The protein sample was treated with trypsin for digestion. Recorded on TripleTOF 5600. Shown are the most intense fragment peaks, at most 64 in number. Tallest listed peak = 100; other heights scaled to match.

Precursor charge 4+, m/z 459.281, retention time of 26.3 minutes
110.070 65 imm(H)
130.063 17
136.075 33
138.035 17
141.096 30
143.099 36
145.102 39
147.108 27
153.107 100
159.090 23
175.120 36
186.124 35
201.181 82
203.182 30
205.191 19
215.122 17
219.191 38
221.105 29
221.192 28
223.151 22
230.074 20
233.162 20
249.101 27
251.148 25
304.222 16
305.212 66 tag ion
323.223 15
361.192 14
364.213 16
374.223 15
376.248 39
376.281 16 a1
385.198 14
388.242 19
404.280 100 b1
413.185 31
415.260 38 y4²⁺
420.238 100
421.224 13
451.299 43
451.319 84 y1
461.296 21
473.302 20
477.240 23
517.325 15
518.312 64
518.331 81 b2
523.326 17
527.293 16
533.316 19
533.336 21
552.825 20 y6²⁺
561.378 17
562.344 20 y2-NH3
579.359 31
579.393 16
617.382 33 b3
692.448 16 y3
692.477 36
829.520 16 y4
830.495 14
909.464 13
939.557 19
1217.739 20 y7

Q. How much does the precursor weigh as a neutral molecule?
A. (m/z − 1.00728) × 4 = 1833.095 Da.

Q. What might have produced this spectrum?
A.
1. (itraq8)-VNVLFQHIQK(itraq8) | near certain

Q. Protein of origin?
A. pyruvate decarboxylase (Ahy_A04g019093, A0A445DF95), residues 405 to 414.

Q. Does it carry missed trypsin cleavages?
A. No missed sites.